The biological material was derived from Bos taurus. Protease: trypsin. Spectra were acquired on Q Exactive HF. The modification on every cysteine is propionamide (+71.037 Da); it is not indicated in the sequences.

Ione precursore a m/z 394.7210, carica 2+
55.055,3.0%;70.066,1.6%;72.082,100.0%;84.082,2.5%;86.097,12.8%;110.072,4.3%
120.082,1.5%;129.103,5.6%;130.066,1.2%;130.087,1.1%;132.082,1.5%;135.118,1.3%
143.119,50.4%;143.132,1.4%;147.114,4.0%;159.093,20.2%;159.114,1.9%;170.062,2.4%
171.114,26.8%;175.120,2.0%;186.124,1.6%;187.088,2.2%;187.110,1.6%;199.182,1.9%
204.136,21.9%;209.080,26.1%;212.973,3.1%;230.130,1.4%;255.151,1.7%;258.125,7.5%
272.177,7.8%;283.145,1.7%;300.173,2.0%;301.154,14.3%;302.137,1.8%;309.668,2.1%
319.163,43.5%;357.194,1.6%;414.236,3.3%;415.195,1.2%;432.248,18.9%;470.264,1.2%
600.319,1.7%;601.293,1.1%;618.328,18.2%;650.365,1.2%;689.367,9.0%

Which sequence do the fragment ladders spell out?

With a charge of 2+, the precursor at m/z 394.7210 amounts to 787.427 Da as a neutral molecule.

The y-ion series, read from the C-terminus, with a start of 19.018 (water plus a proton):
y1 147.114: +128.096 = K
y2 204.136: +57.022 = G
y3 319.163: +115.027 = tentatively D
y4 432.248: +113.085 = L/I
y5 618.328: +186.080 = W
y6 689.367: +71.039 = A
Final y -> MH+: 99.07 = V

b series from the N-terminal end, starting value H+ (1.007):
b2 171.114: +170.107 = a mass that would fit A + V, or G + L/I
b3 357.194: +186.080 = W

Reading, N- to C-terminus: VAWL(115.027 Da)GK (unresolved stretches are given as masses). Mass does not tell L from I, so L stands for either.

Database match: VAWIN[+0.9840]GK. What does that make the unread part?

N[+0.9840] accounts for the 115.027 gap (calc. 115.027).
Its calculated mass is 787.423 Da, and the precursor gives 787.427.

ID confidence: 99%
Peak labels: 147.114 (y1 +K), 204.136 (y2 +G), 319.163 (y3 +N[+0.9840]), 432.248 (y4 +I), 618.328 (y5 +W), 309.668 (y5^2), 689.367 (y6 +A), 171.114 (b2 +VA), 357.194 (b3 +W), 129.103 (y1-H2O), 130.087 (y1-NH3), 186.124 (y2-H2O), 187.110 (y2-NH3), 302.137 (y3-NH3), 414.236 (y4-H2O), 301.154 (y5-NH3^2), 143.119 (a2), 230.130 (internal AW-CO), 258.125 (internal AW), 272.177 (internal WI-CO), 300.173 (internal WI), 72.082 (immonium V), 84.082 (immonium K-NH3), 86.097 (immonium L/I), 159.093 (immonium W)